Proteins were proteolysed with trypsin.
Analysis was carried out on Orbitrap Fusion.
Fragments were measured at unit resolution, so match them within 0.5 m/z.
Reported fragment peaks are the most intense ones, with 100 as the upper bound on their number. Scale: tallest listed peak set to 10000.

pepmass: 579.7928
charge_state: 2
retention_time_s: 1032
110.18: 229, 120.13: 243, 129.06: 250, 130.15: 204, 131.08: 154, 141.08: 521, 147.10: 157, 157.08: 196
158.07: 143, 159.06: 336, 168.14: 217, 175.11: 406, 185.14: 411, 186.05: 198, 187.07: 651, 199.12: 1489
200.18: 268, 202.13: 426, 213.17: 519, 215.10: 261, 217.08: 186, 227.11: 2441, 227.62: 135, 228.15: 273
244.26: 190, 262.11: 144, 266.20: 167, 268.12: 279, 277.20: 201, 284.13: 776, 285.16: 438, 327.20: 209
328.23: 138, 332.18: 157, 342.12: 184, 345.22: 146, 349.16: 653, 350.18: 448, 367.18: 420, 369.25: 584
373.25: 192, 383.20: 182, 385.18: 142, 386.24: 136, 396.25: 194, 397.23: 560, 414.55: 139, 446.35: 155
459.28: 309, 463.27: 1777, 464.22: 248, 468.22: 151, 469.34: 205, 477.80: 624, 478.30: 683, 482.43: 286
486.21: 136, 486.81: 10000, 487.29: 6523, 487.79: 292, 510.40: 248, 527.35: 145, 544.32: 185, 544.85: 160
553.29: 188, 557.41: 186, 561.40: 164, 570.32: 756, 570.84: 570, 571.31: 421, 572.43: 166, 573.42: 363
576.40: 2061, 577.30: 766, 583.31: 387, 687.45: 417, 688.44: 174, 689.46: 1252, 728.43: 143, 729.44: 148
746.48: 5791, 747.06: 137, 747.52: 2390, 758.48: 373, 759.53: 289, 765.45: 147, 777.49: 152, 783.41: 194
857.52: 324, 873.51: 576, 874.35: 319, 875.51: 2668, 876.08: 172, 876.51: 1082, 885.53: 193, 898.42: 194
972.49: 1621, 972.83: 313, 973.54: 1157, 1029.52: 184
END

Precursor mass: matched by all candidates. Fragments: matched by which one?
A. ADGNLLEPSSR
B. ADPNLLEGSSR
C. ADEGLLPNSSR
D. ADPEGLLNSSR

D

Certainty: high
Fragment ions:
y9^2+: 486.81
y7: 746.48
y8: 875.51
y5: 576.40
y4: 463.27
y9: 972.49
y6: 689.46
b3: 284.13
y5 13C: 577.30
y3: 349.16
b2: 187.07
prec-H2O^2+: 570.84
y1: 175.11
b6: 583.31
a2: 159.06
y8-H2O: 857.52
y4 13C: 464.22